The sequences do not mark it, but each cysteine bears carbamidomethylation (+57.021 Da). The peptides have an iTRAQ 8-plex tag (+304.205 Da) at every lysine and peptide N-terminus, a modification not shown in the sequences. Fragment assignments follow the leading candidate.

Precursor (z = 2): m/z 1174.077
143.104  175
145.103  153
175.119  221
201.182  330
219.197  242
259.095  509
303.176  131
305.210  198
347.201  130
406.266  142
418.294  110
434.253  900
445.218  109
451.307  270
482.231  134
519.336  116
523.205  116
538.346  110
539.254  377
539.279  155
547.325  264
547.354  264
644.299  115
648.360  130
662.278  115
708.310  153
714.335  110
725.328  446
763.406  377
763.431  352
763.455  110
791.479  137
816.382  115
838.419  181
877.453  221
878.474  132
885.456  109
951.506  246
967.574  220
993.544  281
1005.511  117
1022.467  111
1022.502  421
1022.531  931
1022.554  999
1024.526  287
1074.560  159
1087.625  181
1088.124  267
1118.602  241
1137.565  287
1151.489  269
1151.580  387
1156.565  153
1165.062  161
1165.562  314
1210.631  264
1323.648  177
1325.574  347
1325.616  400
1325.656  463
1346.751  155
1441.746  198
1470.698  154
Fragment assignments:
  175.119 y_1
  305.210 cleaved tag
  406.266 a_1
  434.253 b_1
  482.231 y_4
  519.336 a_2
  539.254 y_5
  725.328 y_7
  763.406 b_4
  838.419 y_8
  877.453 b_5
  951.506 y_9
  1005.511 y_10-17
  1022.531 y_10
  1024.526 b_6
  1137.565 y_11
  1165.062 p-18^2
  1165.562 p-17^2
  1325.616 b_9
  1470.698 y_14
Ranked matches:
- EITDNFGEN(+0.98)ALIGEGSYGR - almost certain, 99%
Modified residues: deamidation on N9 | Molecular formula: C94[13C]7H155N26[15N]O37 | Calculated monoisotopic mass: 2346.1282 Da | Bond coverage: 12 of 18 | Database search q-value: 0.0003

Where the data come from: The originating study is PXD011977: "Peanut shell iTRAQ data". Sampled organism(s): Arachis hypogaea. Sample details: run type: fraction series; material: shell; extract: high-pH reversed-phase peptide fraction; itraq channels: mixed treatment conditions. enzyme=trypsin. MS used: TripleTOF 5600.